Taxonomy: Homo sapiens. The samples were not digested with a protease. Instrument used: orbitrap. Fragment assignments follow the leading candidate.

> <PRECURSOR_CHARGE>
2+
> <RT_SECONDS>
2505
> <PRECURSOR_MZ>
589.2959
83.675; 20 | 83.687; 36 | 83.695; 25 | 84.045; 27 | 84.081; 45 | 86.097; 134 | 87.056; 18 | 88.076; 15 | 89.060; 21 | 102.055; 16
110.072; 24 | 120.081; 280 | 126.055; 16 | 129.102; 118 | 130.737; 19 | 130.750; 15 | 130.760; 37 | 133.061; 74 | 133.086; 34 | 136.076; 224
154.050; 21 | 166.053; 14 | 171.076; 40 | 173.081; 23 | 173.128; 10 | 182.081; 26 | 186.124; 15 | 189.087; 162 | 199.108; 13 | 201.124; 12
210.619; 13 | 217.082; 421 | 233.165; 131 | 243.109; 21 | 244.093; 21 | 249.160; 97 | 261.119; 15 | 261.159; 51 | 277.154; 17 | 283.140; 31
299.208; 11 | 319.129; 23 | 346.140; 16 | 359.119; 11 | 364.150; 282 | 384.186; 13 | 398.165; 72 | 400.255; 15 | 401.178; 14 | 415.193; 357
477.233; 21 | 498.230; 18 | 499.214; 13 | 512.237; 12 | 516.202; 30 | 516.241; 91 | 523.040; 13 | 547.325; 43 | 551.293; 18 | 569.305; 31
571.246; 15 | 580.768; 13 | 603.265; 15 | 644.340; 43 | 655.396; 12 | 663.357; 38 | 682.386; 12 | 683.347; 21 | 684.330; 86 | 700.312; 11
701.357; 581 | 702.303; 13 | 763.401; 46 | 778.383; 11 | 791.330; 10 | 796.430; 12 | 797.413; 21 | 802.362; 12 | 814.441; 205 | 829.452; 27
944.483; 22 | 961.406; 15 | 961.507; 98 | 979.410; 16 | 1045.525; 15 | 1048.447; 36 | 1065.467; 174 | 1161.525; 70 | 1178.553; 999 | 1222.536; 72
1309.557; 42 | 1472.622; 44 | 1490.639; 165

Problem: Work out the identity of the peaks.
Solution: {"133.061": "y1 +N", "261.119": "y2 +Q", "415.193": "y4 +PG", "516.241": "y5 +T", "644.340": "y6 +K", "701.357": "y7 +G", "814.441": "y8 +L", "961.507": "y9 +F", "217.082": "b2 +SE", "364.150": "b3 +F", "477.233": "b4 +L", "763.401": "b7 +GKT", "1045.525": "b10 +PGQ", "243.109": "y2-18", "244.093": "y2-17", "398.165": "y4-17", "498.230": "y5-18", "499.214": "y5-17", "683.347": "y7-18", "684.330": "y7-17", "796.430": "y8-18", "797.413": "y8-17", "944.483": "y9-17", "346.140": "b3-18", "189.087": "a2", "186.124": "internal GK", "199.108": "internal TP", "233.165": "internal FL-28", "261.159": "internal FL", "283.140": "internal PGQ", "299.208": "internal LGK", "384.186": "internal TPGQ", "400.255": "internal LGKT", "84.045": "immonium E-18", "84.081": "immonium K-17", "86.097": "immonium L/I", "87.056": "immonium N", "102.055": "immonium E", "120.081": "immonium F"}

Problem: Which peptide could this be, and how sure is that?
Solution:
#1 SEFLGKTPGQN (99%)

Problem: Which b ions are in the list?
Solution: b2, b3, b4, b7 and b10.